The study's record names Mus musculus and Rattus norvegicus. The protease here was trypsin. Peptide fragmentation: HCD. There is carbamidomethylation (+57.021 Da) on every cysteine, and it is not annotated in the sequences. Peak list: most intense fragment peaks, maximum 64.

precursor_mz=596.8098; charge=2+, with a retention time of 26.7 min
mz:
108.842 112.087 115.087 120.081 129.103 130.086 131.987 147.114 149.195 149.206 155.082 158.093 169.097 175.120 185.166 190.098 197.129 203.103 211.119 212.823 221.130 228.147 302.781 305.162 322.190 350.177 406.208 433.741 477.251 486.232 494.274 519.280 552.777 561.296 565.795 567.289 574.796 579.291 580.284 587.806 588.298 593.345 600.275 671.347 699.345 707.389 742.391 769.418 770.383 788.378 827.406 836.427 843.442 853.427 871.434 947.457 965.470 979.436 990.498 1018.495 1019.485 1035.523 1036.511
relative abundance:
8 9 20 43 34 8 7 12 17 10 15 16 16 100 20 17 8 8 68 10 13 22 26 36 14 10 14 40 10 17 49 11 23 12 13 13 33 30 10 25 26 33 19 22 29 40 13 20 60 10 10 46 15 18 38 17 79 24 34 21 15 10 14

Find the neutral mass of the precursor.
Computed: 1191.605 Da. Method: (m/z − 1.00728) × 2.

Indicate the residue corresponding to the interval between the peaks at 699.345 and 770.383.
The match is alanine (A): gap 71.038, residue mass 71.037.

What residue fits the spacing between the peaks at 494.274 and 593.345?
The match is valine (V): gap 99.071, residue mass 99.068.

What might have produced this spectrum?
* AREENVATFR, firm, 99%

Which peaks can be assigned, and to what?
imm R-17	112.087
imm F	120.081
y1-17	158.093
y1	175.120
b2-17	211.119
b2	228.147
y2-17	305.162
y2	322.190
b6^2+	350.177
y3-17	406.208
y4-17	477.251
b4	486.232
y4	494.274
y9-17^2+	552.777
y9^2+	561.296
prec-18^2+	587.806
prec-17^2+	588.298
y5	593.345
b5	600.275
a6	671.347
b6	699.345
y6	707.389
a7	742.391
b7	770.383
y7	836.427
b8-18	853.427
b8	871.434
y8-18	947.457
y8	965.470
b9	1018.495

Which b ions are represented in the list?
b2, b4, b5, b6, b7, b8 and b9.

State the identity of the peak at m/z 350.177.
The ion observed at m/z 350.177 is b6^2+. It represents the first 6 residues (AREENV), charge 2+.

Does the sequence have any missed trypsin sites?
1 altogether: after R2.